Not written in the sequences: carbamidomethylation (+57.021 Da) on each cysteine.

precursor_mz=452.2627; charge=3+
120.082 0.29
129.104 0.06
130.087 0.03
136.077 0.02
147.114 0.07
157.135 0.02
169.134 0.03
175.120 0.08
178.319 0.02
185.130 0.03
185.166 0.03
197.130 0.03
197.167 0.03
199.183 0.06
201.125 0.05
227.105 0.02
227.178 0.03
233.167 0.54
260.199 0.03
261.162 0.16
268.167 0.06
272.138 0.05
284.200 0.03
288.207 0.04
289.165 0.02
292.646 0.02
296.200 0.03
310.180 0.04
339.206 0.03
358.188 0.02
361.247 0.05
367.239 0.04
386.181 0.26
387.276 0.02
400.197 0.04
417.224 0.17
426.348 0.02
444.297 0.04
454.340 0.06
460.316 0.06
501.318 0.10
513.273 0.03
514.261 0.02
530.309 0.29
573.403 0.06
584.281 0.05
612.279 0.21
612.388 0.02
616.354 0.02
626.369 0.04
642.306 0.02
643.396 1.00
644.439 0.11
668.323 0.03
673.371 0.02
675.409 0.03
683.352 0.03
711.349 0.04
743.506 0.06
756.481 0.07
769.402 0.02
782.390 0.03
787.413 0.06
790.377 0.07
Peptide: DRNPEVALVTIK, 0.90
Mods: none
Formula: C59H103N17O19
Matched intensity: 24%
Bond coverage: 9 of 11
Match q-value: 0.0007
Observed mass: 1353.766 Da
Ions assigned: 386.181 = b3; 612.279 = b5; 644.439 = y6; 147.114 = y1; 573.403 = y5; 129.104 = y1-H2O; 743.506 = y7; 460.316 = y4; 361.247 = y3; 584.281 = a5; 272.138 = b2; 711.349 = b6; 260.199 = y2; 782.390 = b7; 284.200 = internal VAL; 683.352 = a6; 130.087 = y1-NH3; 358.188 = a3
Apparently also in the isolation window: KVLIIGGGDGGVLR (3+), giving 175.120 = y1; 288.207 = y2; 387.276 = y3; 444.297 = y4; 454.340 = b4; 501.318 = y5; 673.371 = y7; 787.413 = y9

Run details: Enzymatic digestion was performed using trypsin. Instrument and fragmentation method: Orbitrap Fusion Lumos, HCD.